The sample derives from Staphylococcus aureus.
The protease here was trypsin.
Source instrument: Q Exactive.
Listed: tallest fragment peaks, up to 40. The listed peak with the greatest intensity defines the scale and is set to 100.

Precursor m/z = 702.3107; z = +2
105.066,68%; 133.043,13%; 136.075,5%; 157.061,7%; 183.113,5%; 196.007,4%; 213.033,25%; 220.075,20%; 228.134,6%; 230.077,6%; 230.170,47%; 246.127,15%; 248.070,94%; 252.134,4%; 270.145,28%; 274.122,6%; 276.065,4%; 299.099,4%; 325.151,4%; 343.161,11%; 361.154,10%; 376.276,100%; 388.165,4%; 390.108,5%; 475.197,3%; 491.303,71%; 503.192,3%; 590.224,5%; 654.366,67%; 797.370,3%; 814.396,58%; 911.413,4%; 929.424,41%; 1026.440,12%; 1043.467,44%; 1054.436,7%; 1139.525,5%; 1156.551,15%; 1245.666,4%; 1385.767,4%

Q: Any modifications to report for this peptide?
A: Yes. Mods: carbamidomethylation on C2, carbamidomethylation on C6 and a TMT 6/10/11-plex tag on K9.

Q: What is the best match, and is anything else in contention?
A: {"SC[Carbamidomethyl]LNDC[Carbamidomethyl]YDK[TMT6plex]": 0.99}

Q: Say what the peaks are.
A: 376.28 = y(1)+; 491.30 = y(2)+; 654.37 = y(3)+; 814.40 = y(4)+; 929.42 = y(5)+; 1043.47 = y(6)+; 1156.55 = y(7)+; 248.07 = b(2)+; 361.15 = b(3)+; 475.20 = b(4)+; 590.22 = b(5)+; 797.37 = y(4)-NH3+; 911.41 = y(5)-H2O+; 1026.44 = y(6)-NH3+; 1139.53 = y(7)-NH3+; 220.08 = a(2)+; 228.13 = LN internal; 230.08 = ND internal; 246.13 = C[Carbamidomethyl]L-CO internal; 274.12 = C[Carbamidomethyl]L internal; 276.07 = DC[Carbamidomethyl] internal; 343.16 = LND internal; 388.17 = C[Carbamidomethyl]LN internal; 390.11 = NDC[Carbamidomethyl] internal; 503.19 = C[Carbamidomethyl]LND internal; 133.04 = immonium C(cam); 136.08 = immonium Y; 230.17 = intact tag

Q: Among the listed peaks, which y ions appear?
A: y1, y2, y3, y4, y5, y6 and y7.

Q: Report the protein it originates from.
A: 6-phosphogluconate dehydrogenase, decarboxylating (G0Z46_12745, A0A6G4QI60), residues 167 to 175; it is shared, with other genes numbering 1.

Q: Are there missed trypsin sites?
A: It has none.